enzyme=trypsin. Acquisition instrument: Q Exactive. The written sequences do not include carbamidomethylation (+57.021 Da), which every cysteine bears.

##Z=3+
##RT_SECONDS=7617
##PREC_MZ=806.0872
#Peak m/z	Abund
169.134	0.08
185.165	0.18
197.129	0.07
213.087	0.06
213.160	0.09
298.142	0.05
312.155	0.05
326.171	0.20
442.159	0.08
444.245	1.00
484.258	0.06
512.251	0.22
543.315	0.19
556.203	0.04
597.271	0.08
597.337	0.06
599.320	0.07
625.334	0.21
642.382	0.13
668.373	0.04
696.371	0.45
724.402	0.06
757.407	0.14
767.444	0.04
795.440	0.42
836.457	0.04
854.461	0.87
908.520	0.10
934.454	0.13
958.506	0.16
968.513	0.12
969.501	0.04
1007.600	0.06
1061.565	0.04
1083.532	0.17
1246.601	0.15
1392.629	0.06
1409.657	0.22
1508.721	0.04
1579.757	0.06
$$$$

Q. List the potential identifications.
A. IVPVEWIAVYYDNPDVVPAEK
Chance of being right: 0.99

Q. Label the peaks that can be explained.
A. 444.245 -> y4; 543.315 -> y5; 642.382 -> y6; 757.407 -> y7; 854.461 -> y8; 968.513 -> y9; 1083.532 -> y10; 1246.601 -> y11; 1409.657 -> y12; 1508.721 -> y13; 1579.757 -> y14; 213.160 -> b2; 724.402 -> b6; 908.520 -> b8; 1007.600 -> b9; 836.457 -> y8-18; 1392.629 -> y12-17; 185.165 -> a2; 169.134 -> int. VP-28; 197.129 -> int. VP; 213.087 -> int. PD; 298.142 -> int. PAE; 312.155 -> int. PDV; 326.171 -> int. PVE; 442.159 -> int. YYD; 512.251 -> int. PVEW; 556.203 -> int. YYDN; 625.334 -> int. PVEWI; 696.371 -> int. PVEWIA

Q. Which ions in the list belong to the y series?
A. y4, y5, y6, y7, y8, y9, y10, y11, y12, y13 and y14.

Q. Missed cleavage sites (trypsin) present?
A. None present.

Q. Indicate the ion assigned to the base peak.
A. That's y4 at m/z 444.245, in other words the last 4 residues (PAEK), charge 1+.

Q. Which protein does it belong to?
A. DNA gyrase inhibitor (sbmC, P0A212, Salmonella typhimurium), residues 42 to 62 (shared; other genes: 2).